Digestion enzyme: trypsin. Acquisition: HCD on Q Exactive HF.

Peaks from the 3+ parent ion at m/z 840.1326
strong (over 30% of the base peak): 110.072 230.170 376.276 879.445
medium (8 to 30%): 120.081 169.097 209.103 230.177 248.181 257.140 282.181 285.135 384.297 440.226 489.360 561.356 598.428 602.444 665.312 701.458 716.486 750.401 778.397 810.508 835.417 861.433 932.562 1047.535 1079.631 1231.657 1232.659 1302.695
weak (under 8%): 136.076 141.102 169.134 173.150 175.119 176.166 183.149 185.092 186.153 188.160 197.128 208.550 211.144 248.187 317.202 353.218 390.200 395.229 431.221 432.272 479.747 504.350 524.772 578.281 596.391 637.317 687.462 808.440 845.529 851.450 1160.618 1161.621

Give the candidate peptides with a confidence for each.
1. (+229.16)-STC(+57.02)SLTPALAAHFSENLIK(+229.16), 99%

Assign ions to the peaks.
110.072 [H immonium], 230.170 [cleaved tag], 879.445 [b6], 376.276 [y1], 778.397 [b5], 665.312 [b4], 489.360 [y2], 932.562 [y6], 120.081 [F immonium], 1047.535 [b8], 169.097 [int PA], 1079.631 [y7], 285.135 [int HF], 282.181 [int PAL], 861.433 [b6-H2O], 257.140 [int HF-CO], 716.486 [y4], 750.401 [a5], 1302.695 [b11], 1232.659 [b10 isotope], 602.444 [y3], 1231.657 [b10], 209.103 [int AH], 578.281 [b3], 1161.621 [b9 isotope], 141.102 [int PA-CO], 353.218 [int PALA], 317.202 [b1], 1160.618 [b9], 637.317 [a4], 851.450 [a6], 845.529 [y5]